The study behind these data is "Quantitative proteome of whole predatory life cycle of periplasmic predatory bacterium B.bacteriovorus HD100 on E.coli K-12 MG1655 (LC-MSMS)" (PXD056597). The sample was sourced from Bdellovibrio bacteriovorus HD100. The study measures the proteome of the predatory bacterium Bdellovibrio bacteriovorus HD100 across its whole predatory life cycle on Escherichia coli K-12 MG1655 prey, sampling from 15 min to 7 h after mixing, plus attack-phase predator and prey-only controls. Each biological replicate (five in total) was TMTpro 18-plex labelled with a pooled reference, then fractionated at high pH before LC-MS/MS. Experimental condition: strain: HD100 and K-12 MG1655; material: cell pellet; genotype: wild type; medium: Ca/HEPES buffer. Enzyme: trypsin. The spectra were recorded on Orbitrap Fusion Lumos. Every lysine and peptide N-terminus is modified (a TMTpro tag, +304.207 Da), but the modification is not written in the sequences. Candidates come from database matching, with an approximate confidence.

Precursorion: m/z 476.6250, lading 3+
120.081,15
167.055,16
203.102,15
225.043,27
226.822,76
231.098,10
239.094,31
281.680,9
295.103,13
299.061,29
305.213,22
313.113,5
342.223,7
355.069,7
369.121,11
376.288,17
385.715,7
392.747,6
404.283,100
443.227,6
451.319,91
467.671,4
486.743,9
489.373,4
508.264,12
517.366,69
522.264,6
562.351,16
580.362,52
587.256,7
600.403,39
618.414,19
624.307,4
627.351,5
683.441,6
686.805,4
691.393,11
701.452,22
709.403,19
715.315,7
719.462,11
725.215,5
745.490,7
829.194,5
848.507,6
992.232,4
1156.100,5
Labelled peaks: 203.102: int TT, 231.098: int TE, 281.680: y2-H2O++, 305.213: tag ion, 376.288: a1, 404.283: b1, 451.319: y1, 489.373: a2, 517.366: b2, 562.351: y2-H2O, 580.362: y2, 600.403: b3-H2O, 618.414: b3, 691.393: y3-H2O, 701.452: b4-H2O, 709.403: y3, 719.462: b4, 848.507: b5
ID: VLTTEEK (confident, 99%)
Modified residues: only the fixed ones
Chemical formula: C51[13C]14H112N10[15N]4O20
Share of listed intensity explained: 61%
Bond coverage: 6 of 6
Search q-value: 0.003
Order taken from the database: none